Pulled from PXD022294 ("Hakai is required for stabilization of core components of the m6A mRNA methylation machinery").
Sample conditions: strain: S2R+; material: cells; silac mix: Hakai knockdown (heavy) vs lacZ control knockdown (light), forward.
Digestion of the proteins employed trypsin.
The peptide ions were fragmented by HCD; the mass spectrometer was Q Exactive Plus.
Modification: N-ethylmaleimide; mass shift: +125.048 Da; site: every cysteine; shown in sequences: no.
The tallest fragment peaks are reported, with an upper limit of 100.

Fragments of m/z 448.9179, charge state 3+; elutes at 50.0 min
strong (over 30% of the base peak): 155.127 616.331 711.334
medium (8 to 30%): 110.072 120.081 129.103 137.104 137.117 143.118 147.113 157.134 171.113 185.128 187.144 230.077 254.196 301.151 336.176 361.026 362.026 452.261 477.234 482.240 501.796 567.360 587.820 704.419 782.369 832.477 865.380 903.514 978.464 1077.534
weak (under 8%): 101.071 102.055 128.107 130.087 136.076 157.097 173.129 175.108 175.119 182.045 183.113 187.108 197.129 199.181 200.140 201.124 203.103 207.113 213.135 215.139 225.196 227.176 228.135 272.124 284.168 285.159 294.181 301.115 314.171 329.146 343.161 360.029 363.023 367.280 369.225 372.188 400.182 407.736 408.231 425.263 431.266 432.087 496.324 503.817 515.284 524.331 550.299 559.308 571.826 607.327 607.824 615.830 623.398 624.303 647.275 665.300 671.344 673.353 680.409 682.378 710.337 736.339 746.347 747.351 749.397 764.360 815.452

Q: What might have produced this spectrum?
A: IGGDVAQHAELVK(+8), 0.99

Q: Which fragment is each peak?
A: 616.331 is y12^2, 155.127 is y1, 903.514 is y8, 137.117 is y1-H2O, 704.419 is y6, 171.113 is b2, 230.077 is int(GGD), 587.820 is y11^2, 110.072 is H immonium, 501.796 is y9^2, 143.118 is a2, 978.464 is b10, 452.261 is y8^2, 832.477 is y7, 254.196 is y2, 567.360 is y5, 329.146 is int(GGDV), 102.055 is E immonium, 367.280 is y3, 624.303 is b7-NH3, 559.308 is y10^2, 815.452 is y7-NH3, 496.324 is y4, 101.071 is Q immonium, 607.824 is y12-H2O^2 13C, 200.140 is a3, 408.231 is y7-NH3^2, 550.299 is y10-H2O^2, 228.135 is b3, 272.124 is int(GDV), 343.161 is b4, 607.327 is y12-H2O^2, 314.171 is int(AEL), 407.736 is y7-H2O^2

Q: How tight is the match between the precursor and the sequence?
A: theoretical_mz=448.9169; error=+2.2 ppm.

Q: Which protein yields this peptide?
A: Adenylyl cyclase-associated protein (capt, Q9VPX6), residues 383 to 395.

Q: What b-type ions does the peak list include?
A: b2, b3, b4 and b10.

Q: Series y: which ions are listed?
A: y1, y2, y3, y4, y5, y6, y7, y8, y9, y10, y11 and y12.